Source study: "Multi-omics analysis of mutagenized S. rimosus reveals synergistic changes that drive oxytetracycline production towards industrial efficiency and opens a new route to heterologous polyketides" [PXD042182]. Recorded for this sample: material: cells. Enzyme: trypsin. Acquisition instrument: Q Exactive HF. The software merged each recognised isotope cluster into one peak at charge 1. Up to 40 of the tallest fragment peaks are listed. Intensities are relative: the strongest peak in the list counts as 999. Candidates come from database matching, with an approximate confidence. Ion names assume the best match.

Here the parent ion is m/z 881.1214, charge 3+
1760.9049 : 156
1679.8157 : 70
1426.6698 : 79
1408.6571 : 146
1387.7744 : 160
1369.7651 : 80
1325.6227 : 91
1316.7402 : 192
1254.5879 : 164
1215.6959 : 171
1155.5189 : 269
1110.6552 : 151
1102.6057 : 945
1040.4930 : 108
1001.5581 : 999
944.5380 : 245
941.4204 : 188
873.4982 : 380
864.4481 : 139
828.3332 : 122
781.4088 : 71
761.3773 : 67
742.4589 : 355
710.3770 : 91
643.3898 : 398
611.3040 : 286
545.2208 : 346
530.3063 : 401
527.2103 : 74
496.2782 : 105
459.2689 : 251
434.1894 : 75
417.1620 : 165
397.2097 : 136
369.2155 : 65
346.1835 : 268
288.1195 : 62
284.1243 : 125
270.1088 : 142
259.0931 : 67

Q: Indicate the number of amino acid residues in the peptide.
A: Peptide length = 26 residues.

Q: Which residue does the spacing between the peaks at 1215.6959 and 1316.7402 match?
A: The spacing comes out at 101.0443. That corresponds to threonine (T), residue mass 101.0477.

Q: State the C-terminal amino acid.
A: Arginine (R)

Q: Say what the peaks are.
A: 259.0931 -> int(EE); 270.1088 -> b(3)-H2O; 284.1243 -> int(PDA); 288.1195 -> b(3); 346.1835 -> y(3); 397.2097 -> int(PDAI); 417.1620 -> b(4); 459.2689 -> y(4); 496.2782 -> int(PDAIV); 527.2103 -> b(5)-H2O; 530.3063 -> y(5); 545.2208 -> b(5); 611.3040 -> int(PDAIVD); 643.3898 -> y(6); 742.4589 -> y(7); 828.3332 -> b(8); 873.4982 -> y(8); 941.4204 -> b(9); 944.5380 -> y(9); 1001.5581 -> y(10); 1040.4930 -> b(10); 1102.6057 -> y(11); 1155.5189 -> b(11); 1215.6959 -> y(12); 1254.5879 -> b(12); 1316.7402 -> y(13); 1325.6227 -> b(13); 1369.7651 -> y(14)-H2O; 1387.7744 -> y(14); 1408.6571 -> b(14)-H2O; 1426.6698 -> b(14); 1679.8157 -> b(17)-H2O

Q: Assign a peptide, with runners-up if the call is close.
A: ASEEQPDAIVDVATLTGAMVLALGNR [secure, 99%]